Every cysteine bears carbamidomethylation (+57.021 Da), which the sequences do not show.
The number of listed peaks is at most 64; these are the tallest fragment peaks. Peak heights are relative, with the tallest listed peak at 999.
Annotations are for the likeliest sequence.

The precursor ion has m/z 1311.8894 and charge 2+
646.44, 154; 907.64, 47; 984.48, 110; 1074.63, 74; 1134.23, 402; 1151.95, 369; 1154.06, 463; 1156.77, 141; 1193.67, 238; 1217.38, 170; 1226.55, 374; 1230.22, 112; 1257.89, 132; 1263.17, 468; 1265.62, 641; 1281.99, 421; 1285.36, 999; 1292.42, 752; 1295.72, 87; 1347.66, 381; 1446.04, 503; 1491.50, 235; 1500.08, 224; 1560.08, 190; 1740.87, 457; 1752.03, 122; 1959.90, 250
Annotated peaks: no ion series assigned
Assignment: unknown
Neutral mass: 2621.764 Da

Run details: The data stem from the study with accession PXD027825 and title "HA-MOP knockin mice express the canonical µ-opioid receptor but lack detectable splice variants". The sample analysed here came from Mus musculus. Sample details: material: brain HA immunoprecipitate, HA-MOP gel band; genotype: HA-MOP knock-in (HA-tagged Oprm1); treatment: saline; extract: anti-HA immunoprecipitation, in-gel tryptic digest. Protein digestion was performed with trypsin. Recorded with CID fragmentation (instrument: LTQ Orbitrap Velos). Fragment tolerance: 0.5 m/z.